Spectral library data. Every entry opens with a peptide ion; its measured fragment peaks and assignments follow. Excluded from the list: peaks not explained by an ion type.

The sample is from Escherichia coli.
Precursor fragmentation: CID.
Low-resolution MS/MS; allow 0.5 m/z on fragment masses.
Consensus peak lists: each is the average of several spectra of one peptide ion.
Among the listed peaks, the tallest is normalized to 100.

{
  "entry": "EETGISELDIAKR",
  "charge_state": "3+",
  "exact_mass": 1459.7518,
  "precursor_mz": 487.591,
  "peakList": {"342.0": [3, "b3-H2O"], "358.2": [3, "y6^2"], "399.0": [9, "b4-H2O"], "401.7": [10, "y11^3"], "422.9": [4, "y7^2"], "466.2": [100, "y8^2"], "522.9": [7, "y9^2"], "551.3": [20, "y10^2"], "601.9": [12, "y11^2"]}
}
Confidence in the match: 99%